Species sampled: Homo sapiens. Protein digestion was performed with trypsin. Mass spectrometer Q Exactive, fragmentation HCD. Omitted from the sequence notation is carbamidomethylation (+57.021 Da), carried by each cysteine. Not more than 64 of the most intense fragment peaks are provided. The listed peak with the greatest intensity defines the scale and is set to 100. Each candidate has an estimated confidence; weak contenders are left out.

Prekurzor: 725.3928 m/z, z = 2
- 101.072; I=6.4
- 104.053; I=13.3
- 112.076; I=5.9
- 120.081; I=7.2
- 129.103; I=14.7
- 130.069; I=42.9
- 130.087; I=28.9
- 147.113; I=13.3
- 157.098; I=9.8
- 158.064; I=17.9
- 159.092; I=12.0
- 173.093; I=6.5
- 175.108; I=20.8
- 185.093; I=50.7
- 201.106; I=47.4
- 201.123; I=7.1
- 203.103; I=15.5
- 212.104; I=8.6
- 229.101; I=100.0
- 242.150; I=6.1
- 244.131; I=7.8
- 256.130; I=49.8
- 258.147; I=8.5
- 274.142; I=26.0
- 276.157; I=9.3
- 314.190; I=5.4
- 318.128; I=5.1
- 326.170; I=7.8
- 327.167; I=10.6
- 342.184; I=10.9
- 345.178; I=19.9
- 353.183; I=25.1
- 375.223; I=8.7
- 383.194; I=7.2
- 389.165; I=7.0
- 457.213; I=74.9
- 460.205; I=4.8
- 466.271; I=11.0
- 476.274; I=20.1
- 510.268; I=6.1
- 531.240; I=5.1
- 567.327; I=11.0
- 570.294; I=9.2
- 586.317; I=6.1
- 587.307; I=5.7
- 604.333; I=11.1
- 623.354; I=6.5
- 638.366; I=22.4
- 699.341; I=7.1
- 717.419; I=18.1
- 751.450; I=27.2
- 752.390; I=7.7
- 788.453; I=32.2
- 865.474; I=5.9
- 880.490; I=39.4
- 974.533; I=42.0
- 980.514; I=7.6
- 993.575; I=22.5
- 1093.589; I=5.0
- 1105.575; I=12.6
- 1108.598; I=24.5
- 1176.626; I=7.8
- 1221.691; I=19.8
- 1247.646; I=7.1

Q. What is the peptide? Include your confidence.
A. [Delta:H(2)C(2)]-MALDIEIATYRK (85%)

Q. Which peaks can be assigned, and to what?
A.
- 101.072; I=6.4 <?>
- 104.053; I=13.3 <imm. M>
- 112.076; I=5.9 <?>
- 120.081; I=7.2 <?>
- 129.103; I=14.7 <y_1-H2O>
- 130.069; I=42.9 <a_1>
- 130.087; I=28.9 <y_1-NH3>
- 147.113; I=13.3 <y_1>
- 157.098; I=9.8 <?>
- 158.064; I=17.9 <b_1>
- 159.092; I=12.0 <?>
- 173.093; I=6.5 <internal-AT>
- 175.108; I=20.8 <?>
- 185.093; I=50.7 <?>
- 201.106; I=47.4 <a_2>
- 201.123; I=7.1 <?>
- 203.103; I=15.5 <?>
- 212.104; I=8.6 <?>
- 229.101; I=100.0 <b_2>
- 242.150; I=6.1 <?>
- 244.131; I=7.8 <?>
- 256.130; I=49.8 <?>
- 258.147; I=8.5 <?>
- 274.142; I=26.0 <?>
- 276.157; I=9.3 <?>
- 314.190; I=5.4 <a_3>
- 318.128; I=5.1 <?>
- 326.170; I=7.8 <?>
- 327.167; I=10.6 <?>
- 342.184; I=10.9 <b_3>
- 345.178; I=19.9 <?>
- 353.183; I=25.1 <?>
- 375.223; I=8.7 <?>
- 383.194; I=7.2 <?>
- 389.165; I=7.0 <?>
- 457.213; I=74.9 <b_4>
- 460.205; I=4.8 <?>
- 466.271; I=11.0 <?>
- 476.274; I=20.1 <?>
- 510.268; I=6.1 <?>
- 531.240; I=5.1 <?>
- 567.327; I=11.0 <y_4>
- 570.294; I=9.2 <b_5>
- 586.317; I=6.1 <?>
- 587.307; I=5.7 <?>
- 604.333; I=11.1 <?>
- 623.354; I=6.5 <?>
- 638.366; I=22.4 <y_5>
- 699.341; I=7.1 <b_6>
- 717.419; I=18.1 <?>
- 751.450; I=27.2 <y_6>
- 752.390; I=7.7 <?>
- 788.453; I=32.2 <?>
- 865.474; I=5.9 <?>
- 880.490; I=39.4 <y_7>
- 974.533; I=42.0 <?>
- 980.514; I=7.6 <?>
- 993.575; I=22.5 <y_8>
- 1093.589; I=5.0 <?>
- 1105.575; I=12.6 <?>
- 1108.598; I=24.5 <y_9>
- 1176.626; I=7.8 <?>
- 1221.691; I=19.8 <y_10>
- 1247.646; I=7.1 <?>

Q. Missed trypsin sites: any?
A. 1 missed, following R11.

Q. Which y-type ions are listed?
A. y1, y4, y5, y6, y7, y8, y9 and y10.

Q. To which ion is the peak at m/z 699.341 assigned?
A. m/z 699.341 represents b_6, namely the first 6 residues (MALDIE), charge 1+.